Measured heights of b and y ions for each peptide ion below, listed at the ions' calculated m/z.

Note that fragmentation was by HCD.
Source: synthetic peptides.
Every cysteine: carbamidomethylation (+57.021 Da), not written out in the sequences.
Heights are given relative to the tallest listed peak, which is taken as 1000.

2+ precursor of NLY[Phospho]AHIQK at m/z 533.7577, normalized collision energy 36
{147.113, 590} [y1]
{228.134, 250} [b2]
{275.171, 80} [y2]
{388.255, 140} [y3]
{420.194, 100} [y6++]
{476.736, 100} [y7++]
{525.314, 240} [y4]
{596.352, 390} [y5]
{839.381, 1000} [y6]
{952.465, 130} [y7]

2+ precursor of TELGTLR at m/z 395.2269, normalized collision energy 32
{175.119, 180} [y1]
{231.098, 410} [b2]
{288.203, 50} [y2]
{389.251, 60} [y3]
{446.272, 600} [y4]
{559.356, 1000} [y5]
{688.399, 160} [y6]

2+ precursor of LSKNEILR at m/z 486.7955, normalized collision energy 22
{175.119, 130} [y1]
{201.123, 100} [b2]
{288.203, 40} [y2]
{329.218, 70} [b3]
{386.737, 1000} [y6++]
{401.287, 90} [y3]
{430.253, 880} [y7++]
{443.261, 110} [b4]
{530.330, 130} [y4]
{572.304, 80} [b5]
{644.373, 610} [y5]
{685.388, 70} [b6]
{772.468, 230} [y6]
{798.472, 50} [b7]
{859.500, 110} [y7]

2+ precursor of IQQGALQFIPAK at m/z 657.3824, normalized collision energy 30
{147.113, 90} [y1]
{218.150, 50} [y2]
{242.150, 550} [b2]
{315.203, 1000} [y3]
{370.208, 190} [b3]
{427.230, 20} [b4]
{428.287, 130} [y4]
{498.267, 70} [b5]
{536.811, 20} [y10++]
{575.355, 100} [y5]
{600.840, 40} [y11++]
{703.414, 90} [y6]
{739.410, 20} [b7]
{816.498, 130} [y7]
{886.478, 50} [b8]
{887.535, 60} [y8]
{944.556, 350} [y9]
{999.562, 30} [b9]
{1072.615, 480} [y10]